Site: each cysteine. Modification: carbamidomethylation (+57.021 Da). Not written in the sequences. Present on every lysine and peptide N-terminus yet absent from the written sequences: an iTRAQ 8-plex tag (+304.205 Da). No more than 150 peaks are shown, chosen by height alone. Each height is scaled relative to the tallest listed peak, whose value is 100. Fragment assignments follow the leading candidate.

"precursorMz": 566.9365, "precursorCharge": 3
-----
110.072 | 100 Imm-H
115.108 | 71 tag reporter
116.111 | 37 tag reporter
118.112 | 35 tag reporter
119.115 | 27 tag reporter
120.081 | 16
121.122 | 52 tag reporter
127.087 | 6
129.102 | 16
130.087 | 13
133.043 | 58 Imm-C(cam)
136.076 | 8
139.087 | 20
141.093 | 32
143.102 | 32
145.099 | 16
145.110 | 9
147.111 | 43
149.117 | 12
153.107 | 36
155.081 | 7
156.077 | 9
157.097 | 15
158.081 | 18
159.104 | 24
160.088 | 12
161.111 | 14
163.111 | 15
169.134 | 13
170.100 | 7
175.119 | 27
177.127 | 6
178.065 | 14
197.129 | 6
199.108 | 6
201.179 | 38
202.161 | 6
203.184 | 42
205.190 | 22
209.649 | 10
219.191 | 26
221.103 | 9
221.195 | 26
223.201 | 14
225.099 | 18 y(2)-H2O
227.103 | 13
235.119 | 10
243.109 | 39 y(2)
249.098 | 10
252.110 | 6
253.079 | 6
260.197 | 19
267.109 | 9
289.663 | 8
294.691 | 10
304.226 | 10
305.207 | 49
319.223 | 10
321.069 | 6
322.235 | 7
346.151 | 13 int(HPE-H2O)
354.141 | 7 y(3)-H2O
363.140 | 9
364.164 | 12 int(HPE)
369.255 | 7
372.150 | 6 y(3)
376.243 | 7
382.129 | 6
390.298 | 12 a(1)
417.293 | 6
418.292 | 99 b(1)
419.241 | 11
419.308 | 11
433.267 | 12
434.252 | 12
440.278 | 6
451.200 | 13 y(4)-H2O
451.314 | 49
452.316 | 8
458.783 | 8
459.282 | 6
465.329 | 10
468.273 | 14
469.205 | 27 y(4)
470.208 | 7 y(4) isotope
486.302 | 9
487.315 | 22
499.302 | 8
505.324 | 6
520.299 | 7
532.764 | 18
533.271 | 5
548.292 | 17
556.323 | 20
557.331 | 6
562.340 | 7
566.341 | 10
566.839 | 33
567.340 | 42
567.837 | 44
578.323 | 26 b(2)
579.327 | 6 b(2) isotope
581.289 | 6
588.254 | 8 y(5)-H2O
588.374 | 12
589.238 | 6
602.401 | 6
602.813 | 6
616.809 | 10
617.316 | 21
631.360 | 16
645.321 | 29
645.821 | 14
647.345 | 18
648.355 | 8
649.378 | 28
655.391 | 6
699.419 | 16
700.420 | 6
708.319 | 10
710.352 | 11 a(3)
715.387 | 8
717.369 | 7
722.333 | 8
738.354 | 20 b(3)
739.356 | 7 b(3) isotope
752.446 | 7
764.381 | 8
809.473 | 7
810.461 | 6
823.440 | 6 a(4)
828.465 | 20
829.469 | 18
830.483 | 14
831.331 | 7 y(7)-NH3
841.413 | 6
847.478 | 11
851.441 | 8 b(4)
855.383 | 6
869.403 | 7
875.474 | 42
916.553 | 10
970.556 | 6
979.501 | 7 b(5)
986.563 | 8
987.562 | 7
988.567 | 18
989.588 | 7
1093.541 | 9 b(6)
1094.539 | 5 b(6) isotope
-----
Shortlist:
1. ICCLQNHPEHS | 99%
PTMs: only the fixed ones; Theoretical neutral mass: 1697.7921 Da; Error: -2.6 ppm; Intensity explained: 31%; Precursor neutral mass: 1697.788 Da; Peptide ends: one end was not made by the enzyme; Order not shown by the fragments: H10-S11

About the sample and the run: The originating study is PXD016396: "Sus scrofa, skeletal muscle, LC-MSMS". The biological material was derived from Sus scrofa domesticus. Sample details: run type: fraction series; strain: Duroc x Landrace x Large White crossbred; material: longissimus dorsi skeletal muscle; multiplexed diets: control (1.31% lysine), lysine deficiency (0.83% lysine), lysine rescue, pooled reference; fraction: 12. For digestion, trypsin was used. Instrument used: Orbitrap Fusion. Fragmentation used: HCD.